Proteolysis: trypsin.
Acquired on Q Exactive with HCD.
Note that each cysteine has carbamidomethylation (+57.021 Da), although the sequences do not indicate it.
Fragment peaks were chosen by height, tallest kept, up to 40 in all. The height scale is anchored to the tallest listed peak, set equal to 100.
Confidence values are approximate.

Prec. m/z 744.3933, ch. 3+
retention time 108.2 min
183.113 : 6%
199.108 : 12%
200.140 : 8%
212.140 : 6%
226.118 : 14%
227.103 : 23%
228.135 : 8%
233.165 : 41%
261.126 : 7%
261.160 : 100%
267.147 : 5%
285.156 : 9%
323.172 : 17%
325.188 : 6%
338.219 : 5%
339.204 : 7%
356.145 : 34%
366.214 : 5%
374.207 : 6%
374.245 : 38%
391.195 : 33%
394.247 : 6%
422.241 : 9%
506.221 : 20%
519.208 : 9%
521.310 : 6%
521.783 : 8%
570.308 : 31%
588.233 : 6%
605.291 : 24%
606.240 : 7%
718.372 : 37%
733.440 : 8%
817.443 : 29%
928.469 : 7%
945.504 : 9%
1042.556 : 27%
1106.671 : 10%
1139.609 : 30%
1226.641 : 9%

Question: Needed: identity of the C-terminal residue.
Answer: R, that is, arginine.

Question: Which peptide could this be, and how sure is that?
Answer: {"LFLIPEEYSPPQVLVDTDR": "very high, 99%"}

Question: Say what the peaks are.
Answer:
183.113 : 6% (?)
199.108 : 12% (int(PE-CO))
200.140 : 8% (int(QV-CO))
212.140 : 6% (?)
226.118 : 14% (int(PQ))
227.103 : 23% (int(PE))
228.135 : 8% (int(QV))
233.165 : 41% (a2)
261.126 : 7% (?)
261.160 : 100% (b2)
267.147 : 5% (?)
285.156 : 9% (?)
323.172 : 17% (int(PPQ))
325.188 : 6% (int(PQV))
338.219 : 5% (?)
339.204 : 7% (?)
356.145 : 34% (int(PEE))
366.214 : 5% (?)
374.207 : 6% (?)
374.245 : 38% (b3)
391.195 : 33% (y3)
394.247 : 6% (?)
422.241 : 9% (int(PPQV))
506.221 : 20% (y4)
519.208 : 9% (int(PEEY))
521.310 : 6% (?)
521.783 : 8% (y9++)
570.308 : 31% (y10++)
588.233 : 6% (?)
605.291 : 24% (y5)
606.240 : 7% (int(PEEYS))
718.372 : 37% (y6)
733.440 : 8% (?)
817.443 : 29% (y7)
928.469 : 7% (y8-NH3)
945.504 : 9% (y8)
1042.556 : 27% (y9)
1106.671 : 10% (?)
1139.609 : 30% (y10)
1226.641 : 9% (y11)